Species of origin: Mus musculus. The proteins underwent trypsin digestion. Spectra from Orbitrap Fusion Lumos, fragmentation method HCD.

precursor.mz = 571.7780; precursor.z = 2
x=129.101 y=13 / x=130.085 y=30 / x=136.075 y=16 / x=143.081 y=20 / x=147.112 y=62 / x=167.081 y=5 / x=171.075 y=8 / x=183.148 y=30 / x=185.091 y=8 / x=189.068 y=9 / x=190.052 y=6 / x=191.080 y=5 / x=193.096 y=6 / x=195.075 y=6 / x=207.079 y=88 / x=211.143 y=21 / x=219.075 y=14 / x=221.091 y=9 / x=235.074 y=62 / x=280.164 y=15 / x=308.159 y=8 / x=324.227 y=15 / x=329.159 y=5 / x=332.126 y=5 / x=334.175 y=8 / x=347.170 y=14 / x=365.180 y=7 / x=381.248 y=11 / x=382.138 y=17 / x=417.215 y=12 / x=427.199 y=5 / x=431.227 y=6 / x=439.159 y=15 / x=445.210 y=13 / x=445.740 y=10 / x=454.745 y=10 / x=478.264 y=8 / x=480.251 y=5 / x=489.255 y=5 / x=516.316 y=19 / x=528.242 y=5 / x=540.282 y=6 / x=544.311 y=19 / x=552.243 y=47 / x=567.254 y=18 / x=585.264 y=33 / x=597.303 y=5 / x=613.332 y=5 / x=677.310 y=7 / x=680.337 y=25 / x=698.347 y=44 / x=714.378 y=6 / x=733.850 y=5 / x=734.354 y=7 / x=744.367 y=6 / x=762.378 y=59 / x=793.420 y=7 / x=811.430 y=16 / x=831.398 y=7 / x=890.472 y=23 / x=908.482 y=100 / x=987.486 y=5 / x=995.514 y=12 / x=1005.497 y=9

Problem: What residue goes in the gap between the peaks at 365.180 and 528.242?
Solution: Between the peaks lies a gap of 163.062, matching tyrosine (Y), for which the residue mass is 163.063.

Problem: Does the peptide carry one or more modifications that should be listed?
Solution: Yes, it carries oxidation on M1 and dioxidation on W8.

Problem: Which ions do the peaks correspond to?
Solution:
* 147.11 = y1
* 365.18 = y2
* 528.24 = y3
* 585.26 = y4
* 698.35 = y5
* 811.43 = y6
* 908.48 = y7
* 454.75 = y7^2
* 995.51 = y8
* 235.07 = b2
* 332.13 = b3
* 445.21 = b4
* 129.10 = y1-18
* 130.09 = y1-17
* 347.17 = y2-18
* 567.25 = y4-18
* 489.26 = y8-18^2
* 171.08 = b2-64
* 427.20 = b4-18
* 540.28 = b5-18
* 597.30 = b6-18
* 714.38 = b7-64
* 207.08 = a2
* 417.22 = a4
* 167.08 = internal SP-18
* 183.15 = internal PI-28
* 185.09 = internal SP
* 193.10 = internal GY-28
* 211.14 = internal PI
* 221.09 = internal GY
* 324.23 = internal PIL
* 334.18 = internal LGY
* 381.25 = internal PILG
* 382.14 = internal YW(diox)
* 439.16 = internal GYW(diox)
* 544.31 = internal PILGY
* 552.24 = internal LGYW(diox)
* 762.38 = internal PILGYW(diox)
* 136.08 = immonium Y

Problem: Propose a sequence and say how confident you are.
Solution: M(ox)SPILGYW(diox)K [90%]

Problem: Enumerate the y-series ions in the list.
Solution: y1, y2, y3, y4, y5, y6, y7 and y8.

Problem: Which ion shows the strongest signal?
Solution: The annotation at m/z 908.482 is y7, which stands for the last 7 residues (PILGYWK), charge 1+.

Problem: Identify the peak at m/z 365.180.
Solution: The ion y2 gives the peak at m/z 365.180; it corresponds to the last 2 residues (WK), charge 1+.

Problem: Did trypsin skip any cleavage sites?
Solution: No.